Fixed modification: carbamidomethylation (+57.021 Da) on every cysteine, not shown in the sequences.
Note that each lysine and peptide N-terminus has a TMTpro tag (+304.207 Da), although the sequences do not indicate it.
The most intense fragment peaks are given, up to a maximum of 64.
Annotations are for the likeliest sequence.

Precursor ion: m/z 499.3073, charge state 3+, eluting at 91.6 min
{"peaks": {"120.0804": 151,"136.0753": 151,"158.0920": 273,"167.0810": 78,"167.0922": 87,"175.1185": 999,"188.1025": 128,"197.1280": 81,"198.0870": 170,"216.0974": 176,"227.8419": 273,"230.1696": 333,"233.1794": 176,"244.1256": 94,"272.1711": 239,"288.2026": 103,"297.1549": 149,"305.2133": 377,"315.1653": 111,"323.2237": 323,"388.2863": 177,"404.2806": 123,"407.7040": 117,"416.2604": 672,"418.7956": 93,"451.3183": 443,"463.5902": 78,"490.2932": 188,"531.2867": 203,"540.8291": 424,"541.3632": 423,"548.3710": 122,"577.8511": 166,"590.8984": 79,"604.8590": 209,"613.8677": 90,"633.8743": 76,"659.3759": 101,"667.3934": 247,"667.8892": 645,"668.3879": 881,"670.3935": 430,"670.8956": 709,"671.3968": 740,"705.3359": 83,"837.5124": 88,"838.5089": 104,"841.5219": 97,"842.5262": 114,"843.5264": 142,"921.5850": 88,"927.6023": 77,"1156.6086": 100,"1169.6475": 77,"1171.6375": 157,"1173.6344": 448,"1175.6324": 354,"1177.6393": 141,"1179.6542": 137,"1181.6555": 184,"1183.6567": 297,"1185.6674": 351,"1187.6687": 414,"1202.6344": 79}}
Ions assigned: y1-NH3+ = 158.0920 | y1+ = 175.1185 | y2+ = 288.2026 | intact tag = 305.2133 | b1+ = 404.2806 | y3+ = 416.2604 | b2++ = 418.7956 | y4+ = 531.2867 | b4++ = 540.8291 | b5++ = 604.8590
Top candidate: VKEDQIR - confident, 99%
Error: -1.0 ppm
Share of listed intensity explained: 23%
Bond coverage: 6 of 6
Source protein: Macoilin (MACO1, Q8N5G2)
Location: 526-532
Order taken from the database: none

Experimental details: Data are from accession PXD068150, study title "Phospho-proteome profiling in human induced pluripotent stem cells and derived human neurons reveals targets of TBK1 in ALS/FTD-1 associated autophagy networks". Sample source (organism): Homo sapiens. Sample details: method: TMTpro 18-plex, Orbitrap HCD MS2. Digestion protease: trypsin. The experiment used HCD for fragmentation.